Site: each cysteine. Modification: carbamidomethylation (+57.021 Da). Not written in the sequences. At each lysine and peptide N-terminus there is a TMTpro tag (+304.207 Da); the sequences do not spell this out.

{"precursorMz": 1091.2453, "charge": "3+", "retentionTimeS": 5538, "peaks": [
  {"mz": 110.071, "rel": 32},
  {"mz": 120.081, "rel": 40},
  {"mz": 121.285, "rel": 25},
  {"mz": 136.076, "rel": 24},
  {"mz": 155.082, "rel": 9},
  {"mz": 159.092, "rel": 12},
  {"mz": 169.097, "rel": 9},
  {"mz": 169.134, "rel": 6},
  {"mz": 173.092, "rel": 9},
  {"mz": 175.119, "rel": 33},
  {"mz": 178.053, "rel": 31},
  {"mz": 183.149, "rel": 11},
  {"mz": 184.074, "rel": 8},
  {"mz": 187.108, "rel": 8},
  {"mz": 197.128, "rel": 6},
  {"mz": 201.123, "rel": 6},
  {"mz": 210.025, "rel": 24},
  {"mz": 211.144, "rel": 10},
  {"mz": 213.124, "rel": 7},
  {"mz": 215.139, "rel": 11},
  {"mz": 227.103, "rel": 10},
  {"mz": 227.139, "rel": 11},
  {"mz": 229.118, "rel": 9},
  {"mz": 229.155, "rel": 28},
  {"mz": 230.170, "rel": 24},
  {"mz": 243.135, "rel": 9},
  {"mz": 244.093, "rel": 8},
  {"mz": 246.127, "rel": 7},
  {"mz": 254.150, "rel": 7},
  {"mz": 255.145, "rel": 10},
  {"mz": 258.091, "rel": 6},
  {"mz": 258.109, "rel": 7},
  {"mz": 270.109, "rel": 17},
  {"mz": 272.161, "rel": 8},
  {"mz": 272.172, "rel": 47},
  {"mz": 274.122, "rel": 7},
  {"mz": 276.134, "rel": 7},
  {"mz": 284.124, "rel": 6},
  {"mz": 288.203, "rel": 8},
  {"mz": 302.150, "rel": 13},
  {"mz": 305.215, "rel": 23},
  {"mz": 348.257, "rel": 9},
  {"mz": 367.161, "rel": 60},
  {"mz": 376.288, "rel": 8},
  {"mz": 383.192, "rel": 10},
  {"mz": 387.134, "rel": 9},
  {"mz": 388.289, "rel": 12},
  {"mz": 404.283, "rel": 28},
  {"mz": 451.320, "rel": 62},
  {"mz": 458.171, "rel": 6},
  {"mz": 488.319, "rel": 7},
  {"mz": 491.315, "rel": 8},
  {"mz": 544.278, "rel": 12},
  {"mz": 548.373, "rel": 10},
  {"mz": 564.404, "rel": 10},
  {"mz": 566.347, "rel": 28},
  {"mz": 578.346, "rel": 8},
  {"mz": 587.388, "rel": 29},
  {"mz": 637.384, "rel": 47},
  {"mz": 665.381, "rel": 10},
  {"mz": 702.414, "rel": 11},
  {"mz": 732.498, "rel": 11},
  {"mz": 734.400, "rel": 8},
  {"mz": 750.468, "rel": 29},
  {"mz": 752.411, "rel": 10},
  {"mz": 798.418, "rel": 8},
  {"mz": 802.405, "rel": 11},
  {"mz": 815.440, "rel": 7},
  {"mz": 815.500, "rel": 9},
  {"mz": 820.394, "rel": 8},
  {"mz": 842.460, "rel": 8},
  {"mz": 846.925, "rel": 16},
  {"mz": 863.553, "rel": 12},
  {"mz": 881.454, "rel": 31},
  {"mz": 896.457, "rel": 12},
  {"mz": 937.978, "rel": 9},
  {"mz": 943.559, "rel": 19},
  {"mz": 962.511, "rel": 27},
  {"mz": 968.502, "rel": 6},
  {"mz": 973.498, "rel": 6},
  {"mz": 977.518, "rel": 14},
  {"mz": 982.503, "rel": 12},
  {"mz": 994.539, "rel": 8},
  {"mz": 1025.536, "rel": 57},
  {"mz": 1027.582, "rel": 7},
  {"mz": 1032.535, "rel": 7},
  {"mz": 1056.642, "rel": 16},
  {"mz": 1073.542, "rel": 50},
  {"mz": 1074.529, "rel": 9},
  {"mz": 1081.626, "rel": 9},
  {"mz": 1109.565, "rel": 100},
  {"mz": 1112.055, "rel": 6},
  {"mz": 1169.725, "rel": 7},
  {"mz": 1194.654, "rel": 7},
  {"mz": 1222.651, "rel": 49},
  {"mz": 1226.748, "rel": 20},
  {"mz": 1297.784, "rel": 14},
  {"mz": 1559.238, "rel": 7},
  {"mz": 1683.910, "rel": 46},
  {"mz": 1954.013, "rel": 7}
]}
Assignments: y1 (175.119) | y2 (288.203) | y4 (488.319) | y5 (587.388) | y6 (702.414) | y7 (815.500) | y8 (943.559) | y9 (1056.642) | y10 (1169.725) | y11 (1226.748) | y12 (1297.784) | y15 (1683.910) | y15²⁺ (842.460) | y19²⁺ (1025.536) | b1 (404.283) | b2 (491.315) | b3 (578.346) | b4 (665.381) | b5 (752.411) | b6 (881.454) | b7 (994.539) | b8 (1109.565) | b9 (1222.651) | y18-NH3²⁺ (968.502) | b5-H2O (734.400) | a1 (376.288) | a4 (637.384) | a9 (1194.654) | int(EAG) (258.109) | int(PGD) (270.109) | int(PPGD) (367.161) | int(PCE) (387.134) | int(PCEA) (458.171) | intact tag (305.215)
Putative IDs:
1. VSSSSELDLPPGDPCEAGLLQLDVSLLR [confident, 99%]
PTMs: only the fixed ones | Molecular formula: C135[13C]7H236N34[15N]2O49S | Precursor error: +5.0 ppm | Matched intensity: 44% | Bond coverage: 21 of 27 | Observed mass: 3270.714 Da | Order taken from the database: P10-D13, P14-E16, S25-L26

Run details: Species in the dataset: Acyrthosiphon pisum and Mus musculus. Protease used: trypsin. Which fragmentation method? HCD.